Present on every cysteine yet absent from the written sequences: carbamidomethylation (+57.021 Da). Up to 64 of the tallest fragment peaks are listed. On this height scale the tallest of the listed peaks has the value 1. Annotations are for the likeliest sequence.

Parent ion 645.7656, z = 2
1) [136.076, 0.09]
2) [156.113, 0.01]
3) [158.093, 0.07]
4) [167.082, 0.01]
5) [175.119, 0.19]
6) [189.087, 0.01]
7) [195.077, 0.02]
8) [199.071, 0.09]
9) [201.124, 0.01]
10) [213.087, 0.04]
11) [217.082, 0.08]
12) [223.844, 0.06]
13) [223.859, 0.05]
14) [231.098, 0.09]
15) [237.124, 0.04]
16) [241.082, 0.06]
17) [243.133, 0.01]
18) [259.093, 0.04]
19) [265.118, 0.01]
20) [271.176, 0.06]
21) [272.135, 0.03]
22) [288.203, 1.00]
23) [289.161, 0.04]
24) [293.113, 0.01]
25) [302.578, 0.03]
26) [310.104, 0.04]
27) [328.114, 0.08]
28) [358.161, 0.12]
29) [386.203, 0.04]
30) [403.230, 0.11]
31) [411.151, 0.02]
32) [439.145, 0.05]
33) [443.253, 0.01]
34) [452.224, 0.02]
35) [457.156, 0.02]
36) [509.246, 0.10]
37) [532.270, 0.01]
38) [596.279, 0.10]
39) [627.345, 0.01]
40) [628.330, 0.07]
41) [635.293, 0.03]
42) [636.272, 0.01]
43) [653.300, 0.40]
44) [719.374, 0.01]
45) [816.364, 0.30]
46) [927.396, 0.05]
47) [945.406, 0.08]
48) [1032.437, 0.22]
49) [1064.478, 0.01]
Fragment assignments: 175.119: y1, 289.161: y3, 452.224: y4, 509.246: y5, 596.279: y6, 653.300: y7, 816.364: y8, 945.406: y9, 1032.437: y10, 259.093: b2, 158.093: y1-NH3, 272.135: y3-NH3, 635.293: y7-H2O, 636.272: y7-NH3, 927.396: y9-H2O, 241.082: b2-H2O, 328.114: b3-H2O, 457.156: b4-H2O, 231.098: a2, 189.087: internal ES-CO, 199.071: internal ES-H2O, 217.082: internal ES, 265.118: internal EY-CO, 293.113: internal EY, 136.076: Y immonium
Proposed peptide: EESEYGSGYGGR [0.99]
Precursor mass error: +0.5 ppm; Intensity explained: 54%; Backbone bonds with an ion: 9 of 11; Protein match: Uncharacterized protein At5g39570 family (KK1_037321, A0A151RFI4); Neutral mass: 1289.517 Da

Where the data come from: Species of origin: Cajanus cajan. Sample conditions: material: leaf. The protein sample was treated with trypsin for digestion. The mass spectrometer was Q Exactive HF.